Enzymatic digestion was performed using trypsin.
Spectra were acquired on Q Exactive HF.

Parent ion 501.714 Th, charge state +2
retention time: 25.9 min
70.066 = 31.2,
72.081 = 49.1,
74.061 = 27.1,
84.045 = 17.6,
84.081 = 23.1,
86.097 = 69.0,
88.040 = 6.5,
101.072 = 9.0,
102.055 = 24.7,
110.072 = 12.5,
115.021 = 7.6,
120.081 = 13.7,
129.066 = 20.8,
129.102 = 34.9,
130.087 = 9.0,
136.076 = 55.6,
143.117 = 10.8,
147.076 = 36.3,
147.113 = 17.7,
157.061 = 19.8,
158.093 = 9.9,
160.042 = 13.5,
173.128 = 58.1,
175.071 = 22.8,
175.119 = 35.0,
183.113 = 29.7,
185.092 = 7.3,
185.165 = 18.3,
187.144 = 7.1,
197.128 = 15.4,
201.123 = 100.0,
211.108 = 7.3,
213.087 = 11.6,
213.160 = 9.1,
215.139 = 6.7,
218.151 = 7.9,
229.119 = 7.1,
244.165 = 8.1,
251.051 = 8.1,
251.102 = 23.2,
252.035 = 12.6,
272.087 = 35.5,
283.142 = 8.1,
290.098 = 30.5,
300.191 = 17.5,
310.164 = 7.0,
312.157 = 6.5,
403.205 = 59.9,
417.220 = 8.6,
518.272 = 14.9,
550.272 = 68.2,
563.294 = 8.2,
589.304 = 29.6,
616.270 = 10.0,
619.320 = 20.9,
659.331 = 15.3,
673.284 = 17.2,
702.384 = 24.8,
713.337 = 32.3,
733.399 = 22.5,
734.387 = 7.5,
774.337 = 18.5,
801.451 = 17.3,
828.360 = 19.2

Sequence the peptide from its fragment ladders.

The precursor m/z of 501.714 at charge 2+ translates to a neutral mass of 1001.413 Da.

Reading the y ions from the C-terminus, with water plus a proton (19.018) as the start:
y1 175.119: +156.101 = R
y 403.205: +228.086 = tentatively M + P, or N + N, order unknown
y 550.272: +147.067 = F
y 713.337: +163.065 = Y
y 828.360: +115.023 = D
MH+ - last y ion: 174.06 = a mass that would fit S + S

Here is the b series, read from the N-terminus and starting from a proton (1.007):
b2 175.071: +174.064 = a mass that would fit S + S
b3 290.098: +115.027 = D

The steps fix <174.064>DYF<228.086>R, where a mass stands for residues that they leave open.

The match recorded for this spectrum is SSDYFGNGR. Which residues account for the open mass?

SS accounts for the 174.064 gap (calc. 174.064).
GNG accounts for the 228.086 gap (calc. 228.086).
Peptide mass: 1001.420 Da (calculated).

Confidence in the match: 0.90
Ion assignments:
- 175.12: y1
- 403.21: y4
- 550.27: y5
- 713.34: y6
- 828.36: y7
- 175.07: b2
- 290.10: b3
- 158.09: y1-NH3
- 157.06: b2-H2O
- 272.09: b3-H2O
- 147.08: a2
- 88.04: Imm-D
- 120.08: Imm-F
- 136.08: Imm-Y